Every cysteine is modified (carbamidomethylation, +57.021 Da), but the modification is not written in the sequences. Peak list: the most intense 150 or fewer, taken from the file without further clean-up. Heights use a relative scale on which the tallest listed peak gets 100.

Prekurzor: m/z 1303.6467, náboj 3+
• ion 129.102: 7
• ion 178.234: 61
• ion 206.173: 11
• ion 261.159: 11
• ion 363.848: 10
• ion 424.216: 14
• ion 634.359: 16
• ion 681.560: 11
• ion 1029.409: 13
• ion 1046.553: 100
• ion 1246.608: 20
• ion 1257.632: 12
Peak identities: y1-H2O = 129.102, y2 = 261.159, y3 = 424.216, y5 = 634.359, y9 = 1046.553
Ranking:
1. LIVDEENRKPVEENLYEQYELMQPVDTPLYNK, 0.60
2. anything else, 0.40
Observed mass: 3907.918 Da

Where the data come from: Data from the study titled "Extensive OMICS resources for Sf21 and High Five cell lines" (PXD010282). Organisms in this study: Spodoptera frugiperda and Trichoplusia ni. Conditions of this sample: strain: High Five; material: cells; extract: tryptic peptides, high pH reversed-phase prefractionated; method: MaxQuant Andromeda peak list, HCD FTMS. Cleavage enzyme: trypsin. Charge deconvolution was applied to those fragments whose charge was readable.